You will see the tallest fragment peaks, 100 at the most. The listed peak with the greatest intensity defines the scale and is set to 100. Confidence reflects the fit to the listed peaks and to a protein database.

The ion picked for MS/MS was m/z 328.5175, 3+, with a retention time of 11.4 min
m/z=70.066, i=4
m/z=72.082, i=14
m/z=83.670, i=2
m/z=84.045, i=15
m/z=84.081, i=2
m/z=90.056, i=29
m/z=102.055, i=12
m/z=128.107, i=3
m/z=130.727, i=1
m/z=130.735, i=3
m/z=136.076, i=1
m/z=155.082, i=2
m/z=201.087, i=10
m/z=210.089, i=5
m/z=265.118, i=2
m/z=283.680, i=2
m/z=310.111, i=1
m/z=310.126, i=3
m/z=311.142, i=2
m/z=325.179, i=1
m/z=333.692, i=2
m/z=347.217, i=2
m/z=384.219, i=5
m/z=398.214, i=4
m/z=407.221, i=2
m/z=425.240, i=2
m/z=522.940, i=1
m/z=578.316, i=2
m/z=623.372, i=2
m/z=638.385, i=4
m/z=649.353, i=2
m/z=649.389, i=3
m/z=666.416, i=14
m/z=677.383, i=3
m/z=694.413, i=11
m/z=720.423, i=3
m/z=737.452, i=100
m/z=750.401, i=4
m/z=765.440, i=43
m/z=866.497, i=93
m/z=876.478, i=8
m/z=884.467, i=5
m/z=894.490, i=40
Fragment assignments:
* 90.056 = y1
* 884.467 = y9
* 283.680 = b5++
* 623.372 = b6
* 694.413 = b7
* 765.440 = b8
* 894.490 = b9
* 201.087 = y2-H2O
* 677.383 = b7-NH3
* 876.478 = b9-H2O
* 666.416 = a7
* 737.452 = a8
* 866.497 = a9
* 70.066 = imm P
* 72.082 = imm V
* 84.045 = imm E-H2O
* 102.055 = imm E
Leading candidate: VPRGRGAAEA
Estimated confidence: 99%
Mods: none; Chemical formula: C40H70N16O13; Calculated monoisotopic mass: 982.5308 Da; Error: -0.2 ppm; Matched intensity: 86%; Cleavages seen: 6 of 9; Protein match: TYRO protein tyrosine kinase-binding protein (TYROBP, O43914); Residues: 68-77; Organism: Homo sapiens; Precursor neutral mass: 982.531 Da

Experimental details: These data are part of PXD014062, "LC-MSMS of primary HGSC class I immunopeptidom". Source species: Homo sapiens. Conditions of this sample: material: ovarian tumor tissue; clinical group: high-grade serous ovarian carcinoma; extract: MHC class I immunoprecipitated peptides (W6/32). A protease was not used on the sample before the peptides were measured. The experiment used Q Exactive HF as its mass spectrometer.